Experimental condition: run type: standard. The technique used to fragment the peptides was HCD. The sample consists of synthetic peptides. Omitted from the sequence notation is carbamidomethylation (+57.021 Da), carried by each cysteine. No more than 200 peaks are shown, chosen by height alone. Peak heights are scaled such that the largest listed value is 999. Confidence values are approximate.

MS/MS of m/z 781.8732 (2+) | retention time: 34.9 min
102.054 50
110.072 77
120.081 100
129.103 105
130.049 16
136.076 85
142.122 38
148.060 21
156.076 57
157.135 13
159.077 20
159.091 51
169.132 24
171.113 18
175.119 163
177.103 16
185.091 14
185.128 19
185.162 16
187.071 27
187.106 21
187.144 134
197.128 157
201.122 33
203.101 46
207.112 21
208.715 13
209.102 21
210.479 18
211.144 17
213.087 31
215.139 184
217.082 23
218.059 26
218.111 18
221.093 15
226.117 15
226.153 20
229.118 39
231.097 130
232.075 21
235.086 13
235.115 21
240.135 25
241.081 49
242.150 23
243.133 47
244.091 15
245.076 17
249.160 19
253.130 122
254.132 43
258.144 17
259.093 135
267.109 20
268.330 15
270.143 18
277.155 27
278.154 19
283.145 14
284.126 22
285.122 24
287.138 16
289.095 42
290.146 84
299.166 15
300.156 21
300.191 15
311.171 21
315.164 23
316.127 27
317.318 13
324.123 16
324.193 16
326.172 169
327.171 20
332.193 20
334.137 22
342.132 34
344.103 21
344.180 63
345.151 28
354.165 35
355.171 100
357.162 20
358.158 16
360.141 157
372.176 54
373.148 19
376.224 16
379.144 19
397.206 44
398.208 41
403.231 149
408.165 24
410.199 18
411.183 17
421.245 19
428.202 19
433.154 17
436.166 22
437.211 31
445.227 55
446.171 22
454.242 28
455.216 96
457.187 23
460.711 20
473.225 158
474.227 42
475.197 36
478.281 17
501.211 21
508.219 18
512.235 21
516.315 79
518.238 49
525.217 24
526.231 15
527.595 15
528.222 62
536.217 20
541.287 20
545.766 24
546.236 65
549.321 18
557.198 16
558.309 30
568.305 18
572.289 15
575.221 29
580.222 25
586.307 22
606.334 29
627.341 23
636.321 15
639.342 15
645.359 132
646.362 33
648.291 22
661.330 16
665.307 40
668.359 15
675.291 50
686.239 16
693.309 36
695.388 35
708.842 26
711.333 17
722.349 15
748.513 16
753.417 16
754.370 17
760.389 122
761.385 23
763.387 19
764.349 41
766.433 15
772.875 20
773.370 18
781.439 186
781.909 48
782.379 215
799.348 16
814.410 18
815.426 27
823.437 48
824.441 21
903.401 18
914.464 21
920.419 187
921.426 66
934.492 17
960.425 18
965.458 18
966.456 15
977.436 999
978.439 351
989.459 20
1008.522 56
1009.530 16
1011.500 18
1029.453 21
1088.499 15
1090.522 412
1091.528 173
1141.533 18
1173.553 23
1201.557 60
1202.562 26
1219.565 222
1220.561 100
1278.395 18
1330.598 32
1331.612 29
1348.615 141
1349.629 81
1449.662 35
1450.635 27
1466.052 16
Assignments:
  102.054 Imm-E
  171.113 internal LG
  175.119 y(1)
  187.144 a(2)
  197.128 b(2)-H2O
  201.122 internal ID-CO
  203.101 internal TE-CO
  213.087 internal TE-H2O
  215.139 b(2)
  217.082 internal DE-CO
  218.059 internal GC
  229.118 internal ID
  231.097 internal TE
  241.081 internal EE-H2O
  243.133 internal EL
  245.076 internal DE
  259.093 internal EE
  290.146 y(2)
  300.156 internal ELG
  326.172 b(3)-H2O
  342.132 internal TEE-H2O
  344.180 b(3)
  354.165 internal EEL-H2O
  358.158 internal DEI
  360.141 internal TEE
  372.176 internal EEL
  403.231 y(3)
  445.227 a(4)
  446.171 internal LGCD
  455.216 b(4)-H2O
  460.711 y(7)^2
  473.225 b(4)
  474.227 b(4) isotope
  516.315 y(4)
  545.766 y(9)^2
  568.305 b(5)-H2O
  586.307 b(5)
  627.341 y(5)-H2O
  645.359 y(5)
  646.362 y(5) isotope
  760.389 y(6)
  772.875 parent-H2O^2
  773.370 parent-H2O^2 isotope
  903.401 y(7)-NH3
  920.419 y(7)
  921.426 y(7) isotope
  977.436 y(8)
  978.439 y(8) isotope
  1090.522 y(9)
  1091.528 y(9) isotope
  1201.557 y(10)-H2O
  1202.562 y(10)-H2O isotope
  1219.565 y(10)
  1220.561 y(10) isotope
  1330.598 y(11)-H2O
  1331.612 y(11)-H2O isotope
  1348.615 y(11)
  1349.629 y(11) isotope
  1449.662 y(12)
Leading candidate: LTEELGCDEIIDR
Probability correct: 99%
Runners-up: none in contention
PTMs: only the fixed ones; Molecular formula: C64H107N17O26S; Theoretical neutral mass: 1561.7294 Da; Matched intensity: 59%; Bond coverage: 12 of 12; Measured neutral mass: 1561.732 Da; Residues whose order the peaks leave open: none